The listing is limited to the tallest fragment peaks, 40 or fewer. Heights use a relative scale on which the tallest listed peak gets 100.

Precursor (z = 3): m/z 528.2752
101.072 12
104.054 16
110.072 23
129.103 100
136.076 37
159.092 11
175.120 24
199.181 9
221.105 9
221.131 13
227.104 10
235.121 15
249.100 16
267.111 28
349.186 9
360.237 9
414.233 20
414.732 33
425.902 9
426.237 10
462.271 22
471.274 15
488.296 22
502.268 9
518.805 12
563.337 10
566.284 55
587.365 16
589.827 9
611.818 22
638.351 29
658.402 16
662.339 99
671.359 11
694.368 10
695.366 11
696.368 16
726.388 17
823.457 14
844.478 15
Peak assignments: 662.339: y11 2+; 136.076: imm. Y; 175.120: y1; 611.818: y10 2+; 726.388: y12 2+; 104.054: imm. M; 101.072: imm. Q
Top hit: MKTAAQYEESLRR, 0.90
PTMs: none
Elemental formula: C66H111N21O22S
Calculated mass: 1581.7933 Da
Matched intensity: 27%
Bond coverage: 4 of 12
Neutral mass: 1581.804 Da

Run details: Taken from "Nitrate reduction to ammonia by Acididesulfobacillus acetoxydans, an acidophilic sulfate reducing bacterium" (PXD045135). Sample organism: Acididesulfobacillus acetoxydans. Recorded for this sample: strain: DSM 29876; material: cells; medium: anoxic basal medium with glycerol and yeast extract; time: mid-exponential phase; treatment: sulfate as electron acceptor (20 mM sulfate). The peptides come from proteins digested with trypsin. Note that the data were acquired on Orbitrap Exploris 480 with HCD fragmentation.